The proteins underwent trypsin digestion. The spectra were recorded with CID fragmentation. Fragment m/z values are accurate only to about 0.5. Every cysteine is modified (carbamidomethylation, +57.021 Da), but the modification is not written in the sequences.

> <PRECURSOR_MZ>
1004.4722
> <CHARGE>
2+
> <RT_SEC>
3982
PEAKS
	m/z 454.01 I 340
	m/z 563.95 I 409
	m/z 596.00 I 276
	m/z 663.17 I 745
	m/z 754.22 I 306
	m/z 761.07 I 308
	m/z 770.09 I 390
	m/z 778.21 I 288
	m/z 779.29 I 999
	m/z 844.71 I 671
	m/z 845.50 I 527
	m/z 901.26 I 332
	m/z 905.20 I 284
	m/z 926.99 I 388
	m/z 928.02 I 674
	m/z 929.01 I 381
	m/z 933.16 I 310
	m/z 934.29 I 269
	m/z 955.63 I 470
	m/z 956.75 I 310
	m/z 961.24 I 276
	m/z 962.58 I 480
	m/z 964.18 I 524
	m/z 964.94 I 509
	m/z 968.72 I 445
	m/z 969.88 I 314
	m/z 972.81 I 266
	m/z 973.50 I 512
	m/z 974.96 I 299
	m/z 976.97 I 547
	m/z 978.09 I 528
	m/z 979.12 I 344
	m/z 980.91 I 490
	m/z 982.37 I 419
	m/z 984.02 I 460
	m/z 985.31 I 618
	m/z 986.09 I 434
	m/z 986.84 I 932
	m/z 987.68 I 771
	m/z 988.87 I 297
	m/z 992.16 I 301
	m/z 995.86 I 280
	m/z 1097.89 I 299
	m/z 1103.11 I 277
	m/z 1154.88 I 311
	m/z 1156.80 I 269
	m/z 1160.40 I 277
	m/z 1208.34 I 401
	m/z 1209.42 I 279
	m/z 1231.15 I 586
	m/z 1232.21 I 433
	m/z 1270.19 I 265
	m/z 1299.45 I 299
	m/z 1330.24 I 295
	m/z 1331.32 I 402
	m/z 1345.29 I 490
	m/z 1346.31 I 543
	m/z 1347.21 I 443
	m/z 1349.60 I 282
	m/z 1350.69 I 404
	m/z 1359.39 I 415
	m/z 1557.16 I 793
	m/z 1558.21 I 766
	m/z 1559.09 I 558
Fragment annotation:
m/z 563.95: y5
m/z 905.20: y8
m/z 779.29: y14 2+
m/z 844.71: y15 2+
m/z 663.17: y6 or b6
m/z 1345.29: y12 or b12
Proposed peptides:
  YGVMPDPETLEIVN[+0.9840]CAAK (40%)